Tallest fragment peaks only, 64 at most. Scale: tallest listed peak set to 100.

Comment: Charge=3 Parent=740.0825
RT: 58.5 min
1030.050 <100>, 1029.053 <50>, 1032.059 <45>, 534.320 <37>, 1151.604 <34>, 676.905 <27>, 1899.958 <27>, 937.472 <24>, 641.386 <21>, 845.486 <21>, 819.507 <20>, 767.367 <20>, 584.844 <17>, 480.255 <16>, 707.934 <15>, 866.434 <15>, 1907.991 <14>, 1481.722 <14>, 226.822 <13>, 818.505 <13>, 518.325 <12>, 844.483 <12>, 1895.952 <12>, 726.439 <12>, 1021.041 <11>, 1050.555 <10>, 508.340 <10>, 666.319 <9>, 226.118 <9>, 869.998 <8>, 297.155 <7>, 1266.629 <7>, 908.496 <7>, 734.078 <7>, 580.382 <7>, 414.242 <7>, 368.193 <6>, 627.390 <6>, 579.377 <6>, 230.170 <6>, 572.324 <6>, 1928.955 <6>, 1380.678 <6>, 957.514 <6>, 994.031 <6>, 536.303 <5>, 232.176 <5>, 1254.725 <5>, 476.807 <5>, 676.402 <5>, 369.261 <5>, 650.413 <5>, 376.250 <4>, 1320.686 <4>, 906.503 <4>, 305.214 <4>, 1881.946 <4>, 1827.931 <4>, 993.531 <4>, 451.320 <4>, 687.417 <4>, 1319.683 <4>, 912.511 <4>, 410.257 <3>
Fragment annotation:
b4++	534.320
y11	1151.604
b7++	676.905
y9	937.472
b6++	641.386
y7	767.367
b5++	584.844
y4	480.255
y8	866.434
y14	1481.722
b8++	726.439
y10	1050.555
y6	666.319
b11++	869.998
y12	1266.629
precursor-H2O+++	734.078
y13	1380.678
b3++	476.807
b1++	369.261
whole tag	305.214
ID: (tmtpro)-K(tmtpro)TNDTLAVTGEAFSR, 99%
Modified residues: a TMTpro tag on the N-terminus and a TMTpro tag on K1
Molecular formula: C84[13C]14H162N22[15N]4O31
Monoisotopic mass: 2217.2250 Da
Explained intensity: 36%
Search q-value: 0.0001

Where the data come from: The sample was digested using trypsin. Spectrometer: Orbitrap Fusion Lumos.